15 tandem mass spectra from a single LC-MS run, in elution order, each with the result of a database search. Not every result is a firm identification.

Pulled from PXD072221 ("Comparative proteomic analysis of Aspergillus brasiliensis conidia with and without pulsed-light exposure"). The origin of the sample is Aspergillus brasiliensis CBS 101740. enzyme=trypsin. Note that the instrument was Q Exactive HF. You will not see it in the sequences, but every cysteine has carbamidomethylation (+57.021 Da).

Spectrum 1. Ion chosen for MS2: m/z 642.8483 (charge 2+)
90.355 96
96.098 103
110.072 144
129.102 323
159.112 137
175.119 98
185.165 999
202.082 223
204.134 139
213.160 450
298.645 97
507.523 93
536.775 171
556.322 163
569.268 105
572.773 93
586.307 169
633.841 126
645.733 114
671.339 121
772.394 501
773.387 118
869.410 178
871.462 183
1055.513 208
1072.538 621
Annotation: 204.13 = y2 +GK; 556.32 = y5 +SHK; 772.39 = y7 +TD; 871.46 = y8 +V; 1072.54 = y10 +SN; 536.78 = y10++; 586.31 = y11++ +V; 213.16 = b2 +IV; 129.10 = y1-H2O; 1055.51 = y10-NH3; 185.17 = a2; 633.84 = parent-H2O++; 202.08 = int. SN; 110.07 = immonium H
Leading candidate: IVSNVTDSHKGK - 99%
Elemental formula: C54H93N17O19

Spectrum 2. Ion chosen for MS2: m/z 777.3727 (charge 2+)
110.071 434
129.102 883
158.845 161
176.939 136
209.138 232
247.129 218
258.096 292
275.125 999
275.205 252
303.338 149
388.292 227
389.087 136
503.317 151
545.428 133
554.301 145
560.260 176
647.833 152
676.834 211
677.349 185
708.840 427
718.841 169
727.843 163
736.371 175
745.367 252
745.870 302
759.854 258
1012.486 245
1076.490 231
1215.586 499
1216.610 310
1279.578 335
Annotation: 275.21 = y2 +KK; 388.29 = y3 +L; 503.32 = y4 +D; 708.84 = y13++; 275.13 = b2 +HH; 560.26 = b5 +GID; 129.10 = y1-H2O; 247.13 = a2; 745.37 = parent-CH4SO++; 110.07 = immonium H; 745.87 = parent-CH4SO++ M+1
Leading candidate: HHGIDAM[+15.9949]SADDLKK - 90%
Elemental formula: C64H104N20O23S

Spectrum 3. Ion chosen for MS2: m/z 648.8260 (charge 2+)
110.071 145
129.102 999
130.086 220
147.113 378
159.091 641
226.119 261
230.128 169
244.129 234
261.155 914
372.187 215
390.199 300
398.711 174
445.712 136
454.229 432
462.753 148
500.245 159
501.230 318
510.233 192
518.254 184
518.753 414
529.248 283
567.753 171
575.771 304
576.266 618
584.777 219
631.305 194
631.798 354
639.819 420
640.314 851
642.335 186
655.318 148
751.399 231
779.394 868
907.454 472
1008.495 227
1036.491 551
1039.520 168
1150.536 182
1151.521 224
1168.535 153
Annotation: 147.11 = y1 +K; 261.16 = y2 +N; 390.20 = y3 +E; 518.25 = y4 +Q; 655.32 = y5 +H; 462.75 = y7++ +RL; 1039.52 = y8 +D; 529.25 = b4; 642.34 = b5 +L; 779.39 = b6 +H; 907.45 = b7 +Q; 454.23 = b7++; 1036.49 = b8 +E; 518.75 = b8++; 1150.54 = b9 +N; 575.77 = b9++; 129.10 = y1-H2O; 130.09 = y1-NH3; 244.13 = y2-NH3; 372.19 = y3-H2O; 500.25 = y4-H2O; 501.23 = y4-NH3; 445.71 = b7-NH3++; 510.23 = b8-NH3++; 230.13 = a2; 751.40 = a6; 1008.50 = a8; 639.82 = parent-H2O++; 640.31 = parent-NH3++; 110.07 = immonium H; 159.09 = immonium W
Leading candidate: WADRLHQENK - 95%
Elemental formula: C56H85N19O17

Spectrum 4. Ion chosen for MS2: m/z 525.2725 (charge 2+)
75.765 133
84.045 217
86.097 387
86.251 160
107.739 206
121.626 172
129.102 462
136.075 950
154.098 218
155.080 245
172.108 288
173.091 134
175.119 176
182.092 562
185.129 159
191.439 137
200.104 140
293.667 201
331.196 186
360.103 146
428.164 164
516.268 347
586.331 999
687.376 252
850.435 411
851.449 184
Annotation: 586.33 = y5; 293.67 = y5++; 687.38 = y6 +T; 850.44 = y7 +Y; 200.10 = b2 +QA; 182.09 = b2-H2O; 172.11 = a2; 516.27 = parent-H2O++; 84.05 = immonium Q-NH3; 86.10 = immonium L/I; 136.08 = immonium Y
Leading candidate: QAYTPINRS - 90%
Elemental formula: C45H72N14O15

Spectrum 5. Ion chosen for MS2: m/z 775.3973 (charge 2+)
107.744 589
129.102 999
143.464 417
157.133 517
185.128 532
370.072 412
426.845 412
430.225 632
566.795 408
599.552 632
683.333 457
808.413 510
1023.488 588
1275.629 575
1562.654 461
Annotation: 430.23 = y4; 808.41 = y7 +YSK; 683.33 = y13++; 185.13 = b2 +AI; 129.10 = y1-H2O; 157.13 = a2
Leading candidate: AIAEAASQYSKPEGK - 60%

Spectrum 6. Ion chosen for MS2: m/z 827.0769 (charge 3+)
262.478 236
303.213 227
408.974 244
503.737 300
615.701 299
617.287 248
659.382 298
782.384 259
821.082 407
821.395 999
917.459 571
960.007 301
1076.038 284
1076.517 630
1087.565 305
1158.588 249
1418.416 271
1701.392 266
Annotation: 303.21 = y2 +KR; 659.38 = y6; 917.46 = y8 +EE; 1087.57 = y10 +GI; 1076.04 = y20++; 503.74 = b9-H2O++; 617.29 = b11-NH3++; 821.08 = parent-H2O+++; 821.40 = parent-NH3+++
Leading candidate: QSISEAHRDPEAAGIEEAVGEKR - 60%

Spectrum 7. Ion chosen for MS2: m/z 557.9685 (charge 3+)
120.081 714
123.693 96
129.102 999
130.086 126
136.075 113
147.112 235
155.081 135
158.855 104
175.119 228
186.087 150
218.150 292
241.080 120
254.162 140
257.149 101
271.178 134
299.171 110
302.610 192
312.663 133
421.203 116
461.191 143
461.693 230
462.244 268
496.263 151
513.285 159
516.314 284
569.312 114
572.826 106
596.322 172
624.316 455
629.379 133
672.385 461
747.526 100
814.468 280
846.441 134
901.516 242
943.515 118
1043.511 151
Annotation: 218.15 = y2 +KA; 516.31 = y6; 814.47 = y10; 901.52 = y11 +S; 254.16 = b2 +RP; 496.26 = b5 +GGQ; 624.32 = b6 +Q; 312.66 = b6++; 1043.51 = b11; 421.20 = b8-NH3++; 596.32 = a6; 186.09 = int. GGA; 299.17 = int. GGAL; 120.08 = immonium F
Leading candidate: RPGGQQFSGGALGGAIKA - 90%
Elemental formula: C72H118N24O22

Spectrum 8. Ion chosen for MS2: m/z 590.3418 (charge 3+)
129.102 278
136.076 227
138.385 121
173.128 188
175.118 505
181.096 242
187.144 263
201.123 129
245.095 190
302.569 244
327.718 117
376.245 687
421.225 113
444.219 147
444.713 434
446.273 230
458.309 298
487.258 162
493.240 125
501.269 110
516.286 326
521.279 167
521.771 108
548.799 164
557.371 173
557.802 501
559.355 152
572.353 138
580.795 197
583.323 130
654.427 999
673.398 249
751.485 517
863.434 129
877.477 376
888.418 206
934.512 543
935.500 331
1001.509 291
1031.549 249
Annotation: 175.12 = y1 +R; 458.31 = y4 +VLA; 557.37 = y5 +V; 654.43 = y6 +P; 327.72 = y6++; 751.49 = y7 +P; 376.25 = y7++; 888.42 = b8-NH3; 444.22 = b8-H2O++; 444.71 = b8-NH3++; 1001.51 = b9-NH3
Leading candidate: QPGKEHLDLPPVVLAR - 90%
Elemental formula: C80H133N23O22

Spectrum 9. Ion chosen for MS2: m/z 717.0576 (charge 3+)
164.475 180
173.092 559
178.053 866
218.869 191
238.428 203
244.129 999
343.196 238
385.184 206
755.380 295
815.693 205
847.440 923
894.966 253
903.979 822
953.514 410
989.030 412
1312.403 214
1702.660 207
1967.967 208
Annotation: 755.38 = y13++; 847.44 = y15++ +AL; 903.98 = y16++ +L; 953.51 = y17++ +V; 989.03 = y18++ +A; 173.09 = b2 +TA; 244.13 = b3 +A; 343.20 = b4 +V; 894.97 = y16-H2O++
Leading candidate: TAAVLALTEVRSEDKAEFAK - 90%
Elemental formula: C94H157N25O32

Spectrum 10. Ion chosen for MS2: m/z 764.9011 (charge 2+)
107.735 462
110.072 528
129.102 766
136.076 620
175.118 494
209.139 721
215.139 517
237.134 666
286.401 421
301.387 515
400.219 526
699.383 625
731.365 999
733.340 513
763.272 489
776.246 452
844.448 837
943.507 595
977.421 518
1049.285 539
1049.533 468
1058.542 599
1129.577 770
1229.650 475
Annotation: 175.12 = y1 +R; 731.37 = y6; 844.45 = y7 +I; 943.51 = y8 +V; 1058.54 = y9 +D; 1129.58 = y10 +A; 400.22 = b4
Leading candidate: TAQVADVIGEEQIR - 90%
Elemental formula: C64H109N19O24

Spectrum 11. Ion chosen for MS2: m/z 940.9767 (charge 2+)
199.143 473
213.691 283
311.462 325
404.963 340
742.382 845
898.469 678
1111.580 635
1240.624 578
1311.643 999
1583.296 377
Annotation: 742.38 = y8; 898.47 = y10 +GV; 1111.58 = y12 +NV; 1240.62 = y13 +E
Leading candidate: AAGAEGIAENVGVPEAAAGAR - 90%
Elemental formula: C78H129N25O29

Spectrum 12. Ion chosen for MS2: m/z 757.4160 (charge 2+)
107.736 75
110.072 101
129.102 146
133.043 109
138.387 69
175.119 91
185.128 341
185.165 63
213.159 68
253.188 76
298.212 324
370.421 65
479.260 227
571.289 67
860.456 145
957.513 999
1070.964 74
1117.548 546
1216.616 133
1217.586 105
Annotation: 175.12 = y1 +R; 860.46 = y8; 957.51 = y9 +P; 479.26 = y9++; 1117.55 = y10 +C; 1216.62 = y11 +V; 185.13 = b2 +IA; 298.21 = b3 +I; 185.17 = int. IV-CO; 213.16 = int. IV; 133.04 = immonium C(cam)
Leading candidate: IAIVCPPTIYGPGR - 90%
Elemental formula: C69H112N18O18S

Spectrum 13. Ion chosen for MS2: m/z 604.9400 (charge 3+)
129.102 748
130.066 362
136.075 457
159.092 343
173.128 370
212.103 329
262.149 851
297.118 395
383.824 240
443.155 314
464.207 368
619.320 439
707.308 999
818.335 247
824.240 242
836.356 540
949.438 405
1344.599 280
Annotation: 262.15 = y2 +SR; 464.21 = y4 +SD; 707.31 = y6 +GW; 836.36 = y7 +E; 949.44 = y8 +I; 818.34 = y7-H2O; 297.12 = b3-H2O; 159.09 = immonium W
Leading candidate: AQDSFDTVIEGWSDSR - 90%
Elemental formula: C77H113N21O30

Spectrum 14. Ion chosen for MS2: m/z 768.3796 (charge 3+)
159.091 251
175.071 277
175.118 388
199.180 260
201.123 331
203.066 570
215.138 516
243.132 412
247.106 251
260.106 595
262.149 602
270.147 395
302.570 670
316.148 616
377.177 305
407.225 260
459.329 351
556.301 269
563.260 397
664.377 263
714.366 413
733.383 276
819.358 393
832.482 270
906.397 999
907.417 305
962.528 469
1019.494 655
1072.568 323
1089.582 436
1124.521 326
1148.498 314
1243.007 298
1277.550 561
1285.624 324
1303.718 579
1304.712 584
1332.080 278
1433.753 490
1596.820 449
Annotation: 175.12 = y1 +R; 262.15 = y2 +S; 377.18 = y3 +D; 563.26 = y4 +W; 819.36 = y6 +QQ; 906.40 = y7 +S; 1019.49 = y8 +I; 1277.55 = y10 +EE; 556.30 = b6; 714.37 = b8 +SA; 407.23 = b9++ +V; 270.15 = b6-NH3++; 159.09 = immonium W
Leading candidate: GADKLASAVAAAEEISQQWDSR - 90%
Elemental formula: C97H155N29O36

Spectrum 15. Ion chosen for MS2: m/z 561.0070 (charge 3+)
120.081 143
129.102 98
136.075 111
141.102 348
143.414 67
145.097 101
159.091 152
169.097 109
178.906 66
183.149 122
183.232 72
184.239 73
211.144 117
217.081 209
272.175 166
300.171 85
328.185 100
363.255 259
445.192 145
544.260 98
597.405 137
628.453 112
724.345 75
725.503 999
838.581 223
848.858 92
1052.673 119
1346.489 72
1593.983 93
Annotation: 628.45 = y5; 725.50 = y6 +P; 363.26 = y6++; 838.58 = y7 +I; 1052.67 = y9 +DV; 300.17 = b2 +LW; 129.10 = y1-H2O; 272.18 = a2; 183.15 = int. IP-CO; 211.14 = int. IP; 217.08 = int. SE; 328.19 = int. LDV; 445.19 = int. SELD; 159.09 = immonium W
Leading candidate: LWSELDVIPIVLRK - 90%
Elemental formula: C80H133N19O20